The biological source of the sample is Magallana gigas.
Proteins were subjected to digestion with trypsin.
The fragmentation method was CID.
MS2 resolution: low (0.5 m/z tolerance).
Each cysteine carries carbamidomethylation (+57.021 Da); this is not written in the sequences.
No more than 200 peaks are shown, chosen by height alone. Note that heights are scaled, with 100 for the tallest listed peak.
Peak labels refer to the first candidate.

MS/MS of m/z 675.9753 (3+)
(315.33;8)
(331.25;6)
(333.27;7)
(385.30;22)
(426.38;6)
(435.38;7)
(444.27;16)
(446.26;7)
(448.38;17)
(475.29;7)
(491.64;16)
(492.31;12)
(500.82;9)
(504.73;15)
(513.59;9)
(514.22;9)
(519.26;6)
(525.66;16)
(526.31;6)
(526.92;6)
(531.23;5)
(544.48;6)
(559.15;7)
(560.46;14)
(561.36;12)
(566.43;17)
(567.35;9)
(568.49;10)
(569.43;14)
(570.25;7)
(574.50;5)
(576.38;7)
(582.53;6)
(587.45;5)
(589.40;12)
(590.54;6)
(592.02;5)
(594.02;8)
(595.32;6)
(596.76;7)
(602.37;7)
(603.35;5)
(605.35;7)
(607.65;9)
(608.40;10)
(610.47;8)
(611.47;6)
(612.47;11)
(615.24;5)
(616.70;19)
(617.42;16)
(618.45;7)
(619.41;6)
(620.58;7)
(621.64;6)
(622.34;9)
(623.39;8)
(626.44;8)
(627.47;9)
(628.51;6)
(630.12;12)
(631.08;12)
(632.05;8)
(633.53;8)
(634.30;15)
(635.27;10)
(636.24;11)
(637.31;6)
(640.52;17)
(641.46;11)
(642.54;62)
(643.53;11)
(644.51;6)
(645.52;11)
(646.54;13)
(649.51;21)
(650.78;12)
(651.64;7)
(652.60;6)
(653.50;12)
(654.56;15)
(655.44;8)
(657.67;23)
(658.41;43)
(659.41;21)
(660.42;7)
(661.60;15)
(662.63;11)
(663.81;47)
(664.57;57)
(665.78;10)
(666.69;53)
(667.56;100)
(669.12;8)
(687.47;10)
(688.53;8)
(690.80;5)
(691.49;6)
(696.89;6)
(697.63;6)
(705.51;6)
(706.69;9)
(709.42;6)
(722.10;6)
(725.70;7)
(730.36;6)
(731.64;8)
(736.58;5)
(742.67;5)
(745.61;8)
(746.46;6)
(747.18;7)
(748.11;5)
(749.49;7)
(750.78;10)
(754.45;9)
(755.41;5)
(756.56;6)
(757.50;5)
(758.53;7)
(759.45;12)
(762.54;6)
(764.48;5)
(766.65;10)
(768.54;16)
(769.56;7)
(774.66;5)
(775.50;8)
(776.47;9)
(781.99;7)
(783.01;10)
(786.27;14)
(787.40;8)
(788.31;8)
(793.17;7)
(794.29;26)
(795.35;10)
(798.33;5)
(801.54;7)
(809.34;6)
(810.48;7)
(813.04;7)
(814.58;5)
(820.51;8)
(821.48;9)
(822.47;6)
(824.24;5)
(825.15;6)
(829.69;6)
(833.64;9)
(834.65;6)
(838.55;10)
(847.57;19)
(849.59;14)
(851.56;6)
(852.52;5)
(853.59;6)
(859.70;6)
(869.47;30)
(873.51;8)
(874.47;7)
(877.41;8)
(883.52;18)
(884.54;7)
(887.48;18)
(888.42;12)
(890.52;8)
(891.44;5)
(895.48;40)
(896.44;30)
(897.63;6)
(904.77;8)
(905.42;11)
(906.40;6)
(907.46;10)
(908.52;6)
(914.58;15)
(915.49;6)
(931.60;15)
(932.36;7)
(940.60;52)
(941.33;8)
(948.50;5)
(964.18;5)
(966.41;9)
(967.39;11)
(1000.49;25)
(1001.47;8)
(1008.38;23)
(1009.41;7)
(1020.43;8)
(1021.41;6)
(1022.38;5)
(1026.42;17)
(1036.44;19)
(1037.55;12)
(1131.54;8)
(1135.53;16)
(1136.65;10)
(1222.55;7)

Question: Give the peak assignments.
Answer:
333.27 → y3 +DAK
519.26 → y5 +GE
634.30 → y6 +D
794.29 → y7 +C
895.48 → y8 +T
1026.42 → y9 +M
687.47 → b6
786.27 → b7 +V
887.48 → b8 +T
1000.49 → b9 +I
500.82 → b9^2
1131.54 → b10 +M
566.43 → b10^2
754.45 → b13^2 +TCD
847.57 → b15^2 +GE
940.60 → b17^2 +DA
869.47 → b8-18
783.01 → b14^2 or y14-18^2
787.40 → b7+i
795.35 → y7+i
888.42 → b8+i
1001.47 → b9+i

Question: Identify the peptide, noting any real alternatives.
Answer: KIDSNEVTIMTCDGEDAK
Probability correct: 99%

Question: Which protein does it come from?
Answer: Calpain catalytic domain-containing protein (A0A8W8MCE2), residues 499 to 516 (not unique: other genes encoding it, 4).